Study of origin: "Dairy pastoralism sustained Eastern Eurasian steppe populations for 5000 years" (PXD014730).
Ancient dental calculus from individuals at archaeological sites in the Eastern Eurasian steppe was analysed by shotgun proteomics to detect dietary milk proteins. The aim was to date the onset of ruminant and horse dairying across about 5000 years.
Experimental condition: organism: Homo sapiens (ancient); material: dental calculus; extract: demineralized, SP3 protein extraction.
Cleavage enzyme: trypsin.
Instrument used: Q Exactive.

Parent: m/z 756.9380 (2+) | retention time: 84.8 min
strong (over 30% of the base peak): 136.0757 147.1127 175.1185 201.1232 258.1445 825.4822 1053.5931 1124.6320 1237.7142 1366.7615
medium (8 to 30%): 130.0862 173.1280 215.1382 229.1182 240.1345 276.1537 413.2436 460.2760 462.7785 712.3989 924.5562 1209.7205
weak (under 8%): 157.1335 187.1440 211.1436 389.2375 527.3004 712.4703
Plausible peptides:
- REALELIVEAIEK (prob. 99%)
PTMs: none; Theoretical neutral mass: 1511.8559 Da; Intensity explained: 77%; Backbone bonds with an ion: 7 of 12; Neutral mass: 1511.861 Da
Fragment assignments:
mz,ion
147.11,y1
276.15,y2
389.24,y3
460.28,y4
712.40,b6
825.48,b7
413.24,b7²⁺
924.56,b8
462.78,b8²⁺
1053.59,b9
527.30,b9²⁺
1124.63,b10
1237.71,b11
1366.76,b12
130.09,y1-NH3
258.14,y2-H2O
1209.72,a11
201.12,int VE-CO
229.12,int VE